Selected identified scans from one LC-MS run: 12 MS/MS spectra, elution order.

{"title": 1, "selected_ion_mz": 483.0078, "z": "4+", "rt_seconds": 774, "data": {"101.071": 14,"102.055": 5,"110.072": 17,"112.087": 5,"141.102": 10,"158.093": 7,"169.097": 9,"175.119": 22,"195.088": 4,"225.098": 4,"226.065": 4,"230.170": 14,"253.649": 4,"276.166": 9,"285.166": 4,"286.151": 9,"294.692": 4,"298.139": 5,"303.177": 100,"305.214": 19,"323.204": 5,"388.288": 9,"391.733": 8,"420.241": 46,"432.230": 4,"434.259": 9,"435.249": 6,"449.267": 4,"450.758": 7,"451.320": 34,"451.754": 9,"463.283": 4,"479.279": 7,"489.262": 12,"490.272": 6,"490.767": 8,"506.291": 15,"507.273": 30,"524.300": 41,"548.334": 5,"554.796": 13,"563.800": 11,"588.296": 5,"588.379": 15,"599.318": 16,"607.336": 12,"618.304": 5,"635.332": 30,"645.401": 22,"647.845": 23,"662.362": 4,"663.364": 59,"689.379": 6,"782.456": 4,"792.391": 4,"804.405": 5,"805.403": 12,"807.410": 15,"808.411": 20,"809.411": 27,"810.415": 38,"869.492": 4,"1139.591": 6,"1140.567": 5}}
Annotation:
mz,ion
451.320,y1
588.379,y2
294.692,y2 2+
645.401,y3
323.204,y3 2+
782.456,y4
391.733,y4 2+
869.492,y5
435.249,y5 2+
563.800,y7 2+
599.318,y8 2+
647.845,y9 2+
432.230,y9 3+
420.241,b1
507.273,b2
635.332,b3
490.272,y6-H2O 2+
490.767,y6-NH3 2+
554.796,y7-H2O 2+
489.262,b2-H2O
618.304,b3-NH3
479.279,a2
607.336,a3
298.139,int PAE
101.071,immonium Q
102.055,immonium E
110.072,immonium H
305.214,cleaved tag
Sequence: [TMTpro]-DSQPAEQSHGHK[TMTpro] (99%)

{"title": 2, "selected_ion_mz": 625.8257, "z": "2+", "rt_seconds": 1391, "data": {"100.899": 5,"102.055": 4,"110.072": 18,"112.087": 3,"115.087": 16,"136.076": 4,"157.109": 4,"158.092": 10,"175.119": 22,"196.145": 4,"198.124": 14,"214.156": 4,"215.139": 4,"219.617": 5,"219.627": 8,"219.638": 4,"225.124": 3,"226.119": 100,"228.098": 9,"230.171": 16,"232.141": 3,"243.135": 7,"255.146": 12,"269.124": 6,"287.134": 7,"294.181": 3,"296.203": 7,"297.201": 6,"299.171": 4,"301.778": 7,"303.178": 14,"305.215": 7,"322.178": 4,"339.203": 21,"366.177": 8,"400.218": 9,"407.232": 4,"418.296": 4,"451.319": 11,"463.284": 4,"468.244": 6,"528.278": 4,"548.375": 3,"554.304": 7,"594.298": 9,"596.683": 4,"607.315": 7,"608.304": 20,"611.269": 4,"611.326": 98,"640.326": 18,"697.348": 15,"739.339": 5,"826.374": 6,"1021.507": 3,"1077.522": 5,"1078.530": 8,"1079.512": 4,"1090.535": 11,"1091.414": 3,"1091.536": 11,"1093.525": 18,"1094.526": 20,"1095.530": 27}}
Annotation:
mz,ion
175.119,y1
232.141,y2
554.304,y5
611.326,y6
640.326,b3
697.348,b4
157.109,y1-H2O
158.092,y1-NH3
594.298,y6-NH3
112.087,immonium R-NH3
136.076,immonium Y
305.215,cleaved tag
Sequence: [TMTpro]-GYDGPPQGR (95%)

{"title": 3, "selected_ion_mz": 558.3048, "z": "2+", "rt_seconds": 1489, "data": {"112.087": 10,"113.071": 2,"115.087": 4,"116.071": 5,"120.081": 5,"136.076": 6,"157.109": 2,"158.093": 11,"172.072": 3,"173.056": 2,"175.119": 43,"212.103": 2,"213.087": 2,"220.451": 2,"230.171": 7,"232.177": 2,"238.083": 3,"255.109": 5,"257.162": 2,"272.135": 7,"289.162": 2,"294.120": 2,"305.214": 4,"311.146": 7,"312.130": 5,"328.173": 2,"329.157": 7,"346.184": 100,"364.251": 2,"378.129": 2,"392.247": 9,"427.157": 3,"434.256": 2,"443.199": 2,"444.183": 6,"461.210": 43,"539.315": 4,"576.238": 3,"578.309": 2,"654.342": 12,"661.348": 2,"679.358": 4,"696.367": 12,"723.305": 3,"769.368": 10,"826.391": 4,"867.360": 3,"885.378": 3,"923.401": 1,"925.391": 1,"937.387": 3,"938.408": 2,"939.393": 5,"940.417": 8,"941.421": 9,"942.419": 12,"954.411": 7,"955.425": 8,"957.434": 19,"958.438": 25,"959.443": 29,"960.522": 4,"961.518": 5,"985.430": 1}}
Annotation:
mz,ion
175.119,y1
696.367,y6
578.309,b3
679.358,b4
157.109,y1-H2O
158.093,y1-NH3
257.162,y2-NH3
661.348,b4-H2O
392.247,a1
112.087,immonium R-NH3
136.076,immonium Y
305.214,cleaved tag
Sequence: [TMTpro]-DSATYVR (95%)
Apparently also in the isolation window: [TMTpro]-SFDDGNR, 2+, precursor 557.78. Ions: y2 289.162, y3 346.184, y4 461.210, b2 539.315, y5 576.238, b3 654.342, y6 723.305, b4 769.368, b5 826.391

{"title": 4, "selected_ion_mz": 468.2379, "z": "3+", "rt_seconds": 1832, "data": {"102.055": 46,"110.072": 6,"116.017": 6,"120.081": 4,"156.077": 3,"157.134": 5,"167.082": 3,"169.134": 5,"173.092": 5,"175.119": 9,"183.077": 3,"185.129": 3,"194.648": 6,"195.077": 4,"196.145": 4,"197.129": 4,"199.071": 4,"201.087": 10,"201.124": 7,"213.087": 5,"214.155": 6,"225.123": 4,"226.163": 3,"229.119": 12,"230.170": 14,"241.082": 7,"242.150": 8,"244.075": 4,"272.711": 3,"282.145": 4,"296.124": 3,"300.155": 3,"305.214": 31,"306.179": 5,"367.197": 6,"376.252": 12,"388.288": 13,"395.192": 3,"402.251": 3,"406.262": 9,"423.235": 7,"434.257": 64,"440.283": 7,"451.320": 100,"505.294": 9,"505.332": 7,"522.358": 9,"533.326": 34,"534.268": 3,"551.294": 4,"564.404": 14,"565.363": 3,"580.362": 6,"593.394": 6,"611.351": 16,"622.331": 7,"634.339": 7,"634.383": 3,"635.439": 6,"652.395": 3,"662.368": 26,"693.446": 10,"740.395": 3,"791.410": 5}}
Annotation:
mz,ion
175.119,y1
423.235,y3
551.294,y4
622.331,y5
376.252,b1
505.294,b2
634.339,b3
534.268,y4-NH3
102.055,immonium E
120.081,immonium F
305.214,cleaved tag
Sequence: [TMTpro]-AEEM[Oxidation]AQTFR (90%)

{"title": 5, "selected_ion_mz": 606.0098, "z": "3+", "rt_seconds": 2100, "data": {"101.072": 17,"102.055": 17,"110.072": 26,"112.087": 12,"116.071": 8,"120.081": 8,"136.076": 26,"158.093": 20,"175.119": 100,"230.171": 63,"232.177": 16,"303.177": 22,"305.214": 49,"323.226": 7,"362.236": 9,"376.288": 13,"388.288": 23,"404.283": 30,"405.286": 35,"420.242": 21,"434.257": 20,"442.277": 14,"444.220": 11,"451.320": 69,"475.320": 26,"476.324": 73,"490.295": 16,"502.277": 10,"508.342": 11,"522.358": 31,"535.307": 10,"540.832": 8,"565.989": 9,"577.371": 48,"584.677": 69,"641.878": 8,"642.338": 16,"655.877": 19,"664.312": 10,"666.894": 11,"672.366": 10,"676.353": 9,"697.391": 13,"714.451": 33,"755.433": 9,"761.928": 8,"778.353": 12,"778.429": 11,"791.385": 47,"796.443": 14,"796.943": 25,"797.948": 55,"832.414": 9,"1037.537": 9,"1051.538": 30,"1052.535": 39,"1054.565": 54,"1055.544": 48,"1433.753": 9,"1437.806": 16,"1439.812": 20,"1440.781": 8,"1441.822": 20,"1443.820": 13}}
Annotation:
mz,ion
175.119,y1
420.242,b1
540.832,b4 2+
655.877,b6 2+
158.093,y1-NH3
442.277,y4-CH4SO
672.366,y6-CH4SO
1440.781,b7-NH3
584.677,precursor-CH4SO 3+
102.055,immonium E
112.087,immonium R-NH3
305.214,cleaved tag
Sequence: [TMTpro]-DK[TMTpro]VETEM[Oxidation]IAR (90%)

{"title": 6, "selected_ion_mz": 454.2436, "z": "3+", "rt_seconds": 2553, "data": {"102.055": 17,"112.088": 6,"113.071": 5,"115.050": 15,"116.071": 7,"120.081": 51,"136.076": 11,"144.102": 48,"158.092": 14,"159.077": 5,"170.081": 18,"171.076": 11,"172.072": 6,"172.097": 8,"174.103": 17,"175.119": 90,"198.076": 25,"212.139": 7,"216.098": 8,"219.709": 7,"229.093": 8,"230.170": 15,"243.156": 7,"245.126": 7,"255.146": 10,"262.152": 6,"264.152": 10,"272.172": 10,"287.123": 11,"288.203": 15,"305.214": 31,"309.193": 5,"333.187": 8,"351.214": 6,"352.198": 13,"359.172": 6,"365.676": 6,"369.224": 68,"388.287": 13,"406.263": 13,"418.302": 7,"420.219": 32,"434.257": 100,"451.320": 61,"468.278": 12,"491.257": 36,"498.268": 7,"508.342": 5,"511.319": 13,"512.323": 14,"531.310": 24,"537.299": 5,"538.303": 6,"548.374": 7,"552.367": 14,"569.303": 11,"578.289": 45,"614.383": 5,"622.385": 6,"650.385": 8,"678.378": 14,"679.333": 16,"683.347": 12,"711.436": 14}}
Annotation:
mz,ion
175.119,y1
272.172,y2
369.224,y3
498.268,y4
569.303,y5
683.347,y6
434.257,b1
531.310,b2
678.378,b3
158.092,y1-NH3
255.146,y2-NH3
351.214,y3-H2O
352.198,y3-NH3
406.263,a1
650.385,a3
359.172,int PFN
102.055,immonium E
112.088,immonium R-NH3
120.081,immonium F
305.214,cleaved tag
Sequence: [TMTpro]-EPFNAEPPR (99%)

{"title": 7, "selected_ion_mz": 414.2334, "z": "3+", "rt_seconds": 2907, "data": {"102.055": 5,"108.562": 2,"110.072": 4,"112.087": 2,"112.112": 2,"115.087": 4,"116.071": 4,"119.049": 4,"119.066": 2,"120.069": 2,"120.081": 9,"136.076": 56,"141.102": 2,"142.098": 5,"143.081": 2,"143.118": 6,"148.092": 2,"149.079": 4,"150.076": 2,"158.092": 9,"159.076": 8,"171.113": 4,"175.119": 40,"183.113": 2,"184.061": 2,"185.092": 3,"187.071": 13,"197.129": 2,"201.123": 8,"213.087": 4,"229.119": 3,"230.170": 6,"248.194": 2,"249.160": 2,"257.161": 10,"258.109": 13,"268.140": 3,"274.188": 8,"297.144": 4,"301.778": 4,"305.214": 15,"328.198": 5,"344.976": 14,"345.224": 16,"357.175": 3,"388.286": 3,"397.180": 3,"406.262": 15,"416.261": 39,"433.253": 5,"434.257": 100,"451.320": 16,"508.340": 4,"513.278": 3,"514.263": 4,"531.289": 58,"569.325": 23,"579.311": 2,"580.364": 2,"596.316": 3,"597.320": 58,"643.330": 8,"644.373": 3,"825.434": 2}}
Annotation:
mz,ion
175.119,y1
274.188,y2
345.224,y3
416.261,y4
531.289,y5
644.373,y6
434.257,b1
597.320,b2
825.434,b4
158.092,y1-NH3
257.161,y2-NH3
328.198,y3-NH3
513.278,y5-H2O
514.263,y5-NH3
579.311,b2-H2O
406.262,a1
569.325,a2
115.087,int AA-CO
143.081,int AA
143.118,int AV-CO
159.076,int DA-CO
171.113,int AV
187.071,int DA
201.123,int ID-CO
229.119,int ID
258.109,int DAA
357.175,int DAAV
102.055,immonium E
112.087,immonium R-NH3
136.076,immonium Y
305.214,cleaved tag
Sequence: [TMTpro]-EYIDAAVR (99%)

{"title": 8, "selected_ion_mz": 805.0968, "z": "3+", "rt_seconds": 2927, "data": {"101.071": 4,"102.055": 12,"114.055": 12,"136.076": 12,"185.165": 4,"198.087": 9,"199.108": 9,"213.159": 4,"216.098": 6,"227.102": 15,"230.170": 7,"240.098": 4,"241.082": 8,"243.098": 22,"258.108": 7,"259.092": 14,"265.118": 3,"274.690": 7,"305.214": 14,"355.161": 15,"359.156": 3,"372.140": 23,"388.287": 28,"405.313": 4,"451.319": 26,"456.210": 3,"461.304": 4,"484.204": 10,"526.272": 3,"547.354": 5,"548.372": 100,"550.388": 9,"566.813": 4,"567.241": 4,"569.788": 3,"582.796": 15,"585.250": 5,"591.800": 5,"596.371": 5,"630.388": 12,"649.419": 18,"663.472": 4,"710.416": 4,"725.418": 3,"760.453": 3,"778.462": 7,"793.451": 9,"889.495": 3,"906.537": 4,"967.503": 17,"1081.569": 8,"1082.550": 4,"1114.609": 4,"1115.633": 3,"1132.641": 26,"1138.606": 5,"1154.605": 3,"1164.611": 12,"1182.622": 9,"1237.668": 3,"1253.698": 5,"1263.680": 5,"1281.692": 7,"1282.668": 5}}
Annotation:
mz,ion
451.319,y1
548.372,y2
274.690,y2 2+
649.419,y3
778.462,y4
566.813,y7 2+
114.055,b1
243.098,b2
372.140,b3
967.503,b5
591.800,b7 2+
760.453,y4-H2O
889.495,y5-NH3
1114.609,y7-H2O
582.796,b7-H2O 2+
198.087,int NT-H2O
199.108,int TP
216.098,int NT
227.102,int PE
240.098,int EQ-H2O
241.082,int EE-H2O
258.108,int EQ
259.092,int EE
355.161,int PEQ
359.156,int QET
456.210,int QETP
484.204,int PEQE
547.354,int K[TMTpro]N
585.250,int PEQET
596.371,int YK[TMTpro]
710.416,int YK[TMTpro]N
725.418,int EYK[TMTpro]
101.071,immonium Q
102.055,immonium E
136.076,immonium Y
305.214,cleaved tag
Sequence: [Acetyl]-AEEYK[TMTpro]NTVPEQETPK[TMTpro] (99%)

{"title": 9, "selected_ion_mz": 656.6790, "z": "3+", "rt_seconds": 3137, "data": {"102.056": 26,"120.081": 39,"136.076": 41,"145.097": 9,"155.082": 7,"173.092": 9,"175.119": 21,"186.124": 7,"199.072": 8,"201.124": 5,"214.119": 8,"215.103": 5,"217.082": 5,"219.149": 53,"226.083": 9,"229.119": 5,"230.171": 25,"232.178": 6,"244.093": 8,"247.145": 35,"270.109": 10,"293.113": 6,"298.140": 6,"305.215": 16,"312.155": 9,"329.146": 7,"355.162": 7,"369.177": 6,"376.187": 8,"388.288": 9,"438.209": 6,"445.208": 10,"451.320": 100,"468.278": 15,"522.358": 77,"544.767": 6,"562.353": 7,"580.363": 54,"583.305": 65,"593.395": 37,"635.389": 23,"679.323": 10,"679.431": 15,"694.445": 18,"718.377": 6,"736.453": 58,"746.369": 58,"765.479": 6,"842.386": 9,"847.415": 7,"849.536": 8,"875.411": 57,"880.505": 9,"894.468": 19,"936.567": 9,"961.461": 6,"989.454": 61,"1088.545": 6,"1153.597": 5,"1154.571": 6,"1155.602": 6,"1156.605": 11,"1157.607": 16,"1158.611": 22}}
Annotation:
mz,ion
451.320,y1
522.358,y2
593.395,y3
694.445,y4
765.479,y5
880.505,y6
468.278,b1
583.305,b2
746.369,b3
875.411,b4
989.454,b5
718.377,a3
847.415,a4
961.461,a5
145.097,int AT-CO
155.082,int AT-H2O
173.092,int AT
186.124,int NV-CO
214.119,int NV
215.103,int VD
226.083,int EN-H2O
244.093,int EN
293.113,int YE
329.146,int NVD
102.056,immonium E
136.076,immonium Y
305.215,cleaved tag
Sequence: [TMTpro]-YDYENVDATAAK[TMTpro] (99%)

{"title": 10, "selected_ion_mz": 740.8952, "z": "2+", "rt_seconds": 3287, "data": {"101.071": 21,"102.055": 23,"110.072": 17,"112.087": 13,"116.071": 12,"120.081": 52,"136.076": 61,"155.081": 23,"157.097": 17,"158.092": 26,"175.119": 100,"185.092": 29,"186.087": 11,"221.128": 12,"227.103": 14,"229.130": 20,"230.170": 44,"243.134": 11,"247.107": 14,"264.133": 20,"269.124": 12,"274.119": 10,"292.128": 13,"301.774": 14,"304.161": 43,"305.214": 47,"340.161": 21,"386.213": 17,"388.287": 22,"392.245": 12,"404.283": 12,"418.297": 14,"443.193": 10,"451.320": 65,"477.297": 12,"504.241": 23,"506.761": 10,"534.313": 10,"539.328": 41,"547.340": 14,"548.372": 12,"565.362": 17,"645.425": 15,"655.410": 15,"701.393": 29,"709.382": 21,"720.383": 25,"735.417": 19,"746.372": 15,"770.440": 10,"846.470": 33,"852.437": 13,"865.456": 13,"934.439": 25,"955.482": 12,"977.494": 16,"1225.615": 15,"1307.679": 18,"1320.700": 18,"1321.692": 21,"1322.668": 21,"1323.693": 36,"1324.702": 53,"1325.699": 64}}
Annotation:
mz,ion
175.119,y1
304.161,y2
504.241,y4
746.372,y6
392.245,b1
735.417,b4
158.092,y1-NH3
102.055,immonium E
112.087,immonium R-NH3
305.214,cleaved tag
Sequence: [TMTpro]-SLTELEAEER (99%)

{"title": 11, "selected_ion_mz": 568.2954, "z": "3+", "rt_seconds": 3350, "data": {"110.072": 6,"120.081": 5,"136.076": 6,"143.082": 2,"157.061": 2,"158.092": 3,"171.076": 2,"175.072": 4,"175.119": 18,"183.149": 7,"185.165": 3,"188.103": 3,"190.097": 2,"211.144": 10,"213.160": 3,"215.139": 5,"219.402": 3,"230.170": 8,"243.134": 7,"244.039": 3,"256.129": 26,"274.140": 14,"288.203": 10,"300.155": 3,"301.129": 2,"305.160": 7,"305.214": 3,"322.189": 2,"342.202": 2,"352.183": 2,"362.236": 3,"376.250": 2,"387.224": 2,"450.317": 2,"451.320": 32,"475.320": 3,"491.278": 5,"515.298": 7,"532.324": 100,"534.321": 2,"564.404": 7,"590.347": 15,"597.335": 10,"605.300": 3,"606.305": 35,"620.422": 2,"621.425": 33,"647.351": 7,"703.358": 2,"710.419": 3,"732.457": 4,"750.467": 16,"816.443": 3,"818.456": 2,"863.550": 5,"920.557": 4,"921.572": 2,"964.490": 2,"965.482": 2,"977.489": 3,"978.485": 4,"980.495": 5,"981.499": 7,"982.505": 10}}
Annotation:
mz,ion
362.236,b1
475.320,b2
590.347,b3
818.456,b5
110.072,immonium H
136.076,immonium Y
305.214,cleaved tag
Sequence: [TMTpro]-GLDIDTAGHHYTV (90%)

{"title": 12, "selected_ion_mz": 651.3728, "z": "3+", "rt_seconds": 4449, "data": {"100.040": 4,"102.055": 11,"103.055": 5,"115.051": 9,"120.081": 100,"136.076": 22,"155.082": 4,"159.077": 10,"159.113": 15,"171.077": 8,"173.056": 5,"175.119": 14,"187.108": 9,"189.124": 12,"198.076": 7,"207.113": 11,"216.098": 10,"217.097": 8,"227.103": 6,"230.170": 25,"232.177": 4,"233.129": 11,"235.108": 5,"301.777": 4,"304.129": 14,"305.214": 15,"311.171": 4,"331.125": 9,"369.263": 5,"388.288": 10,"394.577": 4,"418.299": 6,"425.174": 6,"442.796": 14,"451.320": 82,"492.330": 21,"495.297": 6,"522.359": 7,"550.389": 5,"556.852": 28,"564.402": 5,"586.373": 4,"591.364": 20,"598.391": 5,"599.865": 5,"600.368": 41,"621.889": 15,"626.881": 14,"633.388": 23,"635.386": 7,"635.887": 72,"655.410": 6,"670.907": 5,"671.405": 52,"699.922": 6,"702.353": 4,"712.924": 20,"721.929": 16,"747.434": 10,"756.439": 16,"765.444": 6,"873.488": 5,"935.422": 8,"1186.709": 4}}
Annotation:
mz,ion
189.124,y2
369.263,b1 2+
442.796,b2 2+
492.330,b3 2+
556.852,b4 2+
600.368,b5 2+
635.887,b6 2+
671.405,b7 2+
721.929,b8 2+
765.444,b9 2+
591.364,b5-H2O 2+
626.881,b6-H2O 2+
712.924,b8-H2O 2+
756.439,b9-H2O 2+
873.488,b11-H2O 2+
159.077,int SA
159.113,int SV-CO
187.108,int SV
207.113,int SF-CO
217.097,int SF-H2O
235.108,int SF
102.055,immonium E
120.081,immonium F
305.214,cleaved tag
Sequence: [TMTpro]-K[TMTpro]FVESAATSFSVA (99%)

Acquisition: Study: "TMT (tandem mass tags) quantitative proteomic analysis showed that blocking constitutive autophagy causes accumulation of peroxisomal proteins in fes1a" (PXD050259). The biological material was derived from Arabidopsis thaliana. Nine-day-old seedlings were lysed in SDT buffer, digested with trypsin by FASP, and 100 µg peptides per sample were TMT-labelled. The pooled peptides were fractionated and analysed by LC-MS/MS on a Q Exactive HF. Conditions of this sample: material: seedlings; medium: MS solid medium. Proteolysis: trypsin. Fragmentation by HCD; spectra measured on Q Exactive HF.